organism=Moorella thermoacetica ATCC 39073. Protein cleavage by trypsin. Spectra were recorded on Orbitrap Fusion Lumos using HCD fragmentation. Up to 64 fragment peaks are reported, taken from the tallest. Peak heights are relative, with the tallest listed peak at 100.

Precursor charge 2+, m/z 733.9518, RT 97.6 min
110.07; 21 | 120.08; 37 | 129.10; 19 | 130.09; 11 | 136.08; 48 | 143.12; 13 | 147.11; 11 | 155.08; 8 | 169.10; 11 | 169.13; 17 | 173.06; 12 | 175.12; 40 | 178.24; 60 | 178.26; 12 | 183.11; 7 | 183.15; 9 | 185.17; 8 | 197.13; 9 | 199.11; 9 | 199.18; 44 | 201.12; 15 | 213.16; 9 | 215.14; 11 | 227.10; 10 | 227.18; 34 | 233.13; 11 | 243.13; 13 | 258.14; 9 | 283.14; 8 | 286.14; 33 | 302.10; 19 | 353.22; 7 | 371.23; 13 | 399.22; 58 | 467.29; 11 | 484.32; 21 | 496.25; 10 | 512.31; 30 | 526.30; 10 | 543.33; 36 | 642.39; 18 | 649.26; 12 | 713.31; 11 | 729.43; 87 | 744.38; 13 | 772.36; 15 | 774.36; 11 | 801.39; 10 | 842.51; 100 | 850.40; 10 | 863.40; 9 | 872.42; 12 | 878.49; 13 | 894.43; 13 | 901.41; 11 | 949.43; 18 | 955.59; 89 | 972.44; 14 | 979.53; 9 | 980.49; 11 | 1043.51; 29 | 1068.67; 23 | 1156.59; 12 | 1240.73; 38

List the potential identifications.
#1 LLGDIIISVPTAVR (very strong, 99%)

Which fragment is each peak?
mz,ion
175.12,y1 +R
543.33,y5
642.39,y6 +V
729.43,y7 +S
842.51,y8 +I
955.59,y9 +I
1068.67,y10 +I
1240.73,y12 +GD
227.18,b2 +LL
399.22,b4 +GD
512.31,b5 +I
526.30,y5-NH3
199.18,a2
371.23,a4
484.32,a5
169.13,internal VP-CO
173.06,internal GD
183.11,internal IS-H2O
197.13,internal VP
199.11,internal PT
201.12,internal IS
286.14,internal LGD

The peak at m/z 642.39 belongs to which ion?
m/z 642.39 is identified as y6, representing the last 6 residues (VPTAVR), charge 1+.

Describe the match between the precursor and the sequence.
Referenced to the computed m/z of 733.9507, the error is +1.5 ppm.